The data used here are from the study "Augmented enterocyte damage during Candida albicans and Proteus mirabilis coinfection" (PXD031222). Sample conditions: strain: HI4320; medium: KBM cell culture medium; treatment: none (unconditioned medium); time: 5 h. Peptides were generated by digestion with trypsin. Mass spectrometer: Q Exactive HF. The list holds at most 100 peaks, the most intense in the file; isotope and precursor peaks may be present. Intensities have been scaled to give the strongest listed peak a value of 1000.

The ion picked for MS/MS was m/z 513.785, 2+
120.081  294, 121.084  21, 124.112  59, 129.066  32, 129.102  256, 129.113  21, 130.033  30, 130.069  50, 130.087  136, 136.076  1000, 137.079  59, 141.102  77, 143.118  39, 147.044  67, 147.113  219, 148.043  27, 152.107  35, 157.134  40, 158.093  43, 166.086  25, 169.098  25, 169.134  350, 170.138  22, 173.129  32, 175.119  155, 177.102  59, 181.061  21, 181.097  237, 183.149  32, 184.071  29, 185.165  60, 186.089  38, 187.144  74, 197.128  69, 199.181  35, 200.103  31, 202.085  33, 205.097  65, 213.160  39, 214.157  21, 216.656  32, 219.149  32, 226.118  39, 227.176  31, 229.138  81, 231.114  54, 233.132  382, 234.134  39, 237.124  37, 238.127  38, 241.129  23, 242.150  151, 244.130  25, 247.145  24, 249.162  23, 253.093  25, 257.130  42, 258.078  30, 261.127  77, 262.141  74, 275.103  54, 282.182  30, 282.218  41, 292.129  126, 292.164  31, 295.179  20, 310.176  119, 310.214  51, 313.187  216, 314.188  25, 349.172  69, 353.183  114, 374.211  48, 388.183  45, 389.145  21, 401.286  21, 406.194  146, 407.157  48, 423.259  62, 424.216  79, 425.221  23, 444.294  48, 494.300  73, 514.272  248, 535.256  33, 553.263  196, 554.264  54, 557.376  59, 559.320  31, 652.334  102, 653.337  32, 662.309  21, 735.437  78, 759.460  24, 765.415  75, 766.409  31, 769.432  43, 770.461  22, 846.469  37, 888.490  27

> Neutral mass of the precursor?
The m/z less the proton mass (1.00728), all multiplied by 2, is 1025.555 Da.

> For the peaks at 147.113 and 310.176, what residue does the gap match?
Difference 163.063, in line with tyrosine (Y) (residue mass 163.063).

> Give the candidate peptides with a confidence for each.
1. YQLQALYK - 0.99

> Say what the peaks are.
129.102 y1-H2O, 130.087 y1-NH3, 136.076 immonium Y, 137.079 immonium Y isotope, 147.113 y1, 275.103 b2-NH3, 292.129 b2, 292.164 y2-H2O, 310.176 y2, 313.187 LQA internal, 314.188 LQA internal isotope, 388.183 b3-NH3, 423.259 y3, 494.300 y4, 735.437 y6, 846.469 y7-NH3
Likely interfering peptide: M(ox)IIVFGSDK (2+, m/z 513.27): 261.127 b2, 262.141 y2, 349.172 y3, 374.211 b3, 406.194 y4, 553.263 y5, 652.334 y6, 765.415 y7